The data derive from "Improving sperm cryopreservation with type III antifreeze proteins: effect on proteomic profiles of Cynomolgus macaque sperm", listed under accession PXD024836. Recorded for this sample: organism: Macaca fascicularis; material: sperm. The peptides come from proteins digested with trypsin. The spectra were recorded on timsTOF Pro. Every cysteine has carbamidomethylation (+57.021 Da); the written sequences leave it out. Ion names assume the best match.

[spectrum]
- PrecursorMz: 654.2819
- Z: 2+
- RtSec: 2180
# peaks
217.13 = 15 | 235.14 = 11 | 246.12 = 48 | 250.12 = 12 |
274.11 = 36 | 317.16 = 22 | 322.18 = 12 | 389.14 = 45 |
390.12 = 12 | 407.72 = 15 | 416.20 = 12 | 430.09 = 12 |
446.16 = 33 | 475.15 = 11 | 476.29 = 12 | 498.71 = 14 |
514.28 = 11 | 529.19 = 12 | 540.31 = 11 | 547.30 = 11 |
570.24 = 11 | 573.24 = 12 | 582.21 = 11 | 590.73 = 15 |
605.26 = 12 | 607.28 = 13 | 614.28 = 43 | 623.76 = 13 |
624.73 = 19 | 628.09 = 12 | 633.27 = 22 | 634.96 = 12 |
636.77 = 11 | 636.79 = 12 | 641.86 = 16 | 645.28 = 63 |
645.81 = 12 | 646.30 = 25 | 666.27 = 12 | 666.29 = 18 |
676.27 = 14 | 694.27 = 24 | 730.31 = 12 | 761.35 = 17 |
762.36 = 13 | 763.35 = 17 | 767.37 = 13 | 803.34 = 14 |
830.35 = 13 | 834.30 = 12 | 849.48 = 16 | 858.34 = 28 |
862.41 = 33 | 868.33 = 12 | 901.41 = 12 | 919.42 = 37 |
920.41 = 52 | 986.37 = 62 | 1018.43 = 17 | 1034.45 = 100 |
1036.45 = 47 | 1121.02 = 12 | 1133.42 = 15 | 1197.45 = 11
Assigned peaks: none
Assignment: no reliable match
Neutral mass: 1306.549 Da